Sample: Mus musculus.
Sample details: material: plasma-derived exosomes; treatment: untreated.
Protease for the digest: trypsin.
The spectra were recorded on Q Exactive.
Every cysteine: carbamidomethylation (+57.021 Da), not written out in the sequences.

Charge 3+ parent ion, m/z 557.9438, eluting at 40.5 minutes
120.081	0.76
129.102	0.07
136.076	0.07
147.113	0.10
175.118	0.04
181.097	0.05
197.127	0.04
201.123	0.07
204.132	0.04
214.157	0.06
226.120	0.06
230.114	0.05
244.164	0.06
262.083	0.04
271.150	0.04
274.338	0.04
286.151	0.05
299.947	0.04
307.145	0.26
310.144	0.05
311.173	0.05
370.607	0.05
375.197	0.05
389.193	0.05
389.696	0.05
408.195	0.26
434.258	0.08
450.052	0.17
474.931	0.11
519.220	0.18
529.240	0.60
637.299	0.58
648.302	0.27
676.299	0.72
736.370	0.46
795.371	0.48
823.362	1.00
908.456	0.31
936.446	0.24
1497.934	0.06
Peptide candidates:
  RENEFFIVTQTCK, 0.99
Precursor mass error: +0.6 ppm
Explained intensity: 71%
Cleavages seen: 9 of 12
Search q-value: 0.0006
Species: Mus musculus
Identified fragments:
147.113	y1
307.145	y2
408.195	y3
637.299	y5
736.370	y6
286.151	b2
529.240	b4
676.299	b5
823.362	b6
936.446	b7
129.102	y1-H2O
519.220	y4-NH3
310.144	y5-H2O^2
201.123	int VT
230.114	int TQ
120.081	immonium F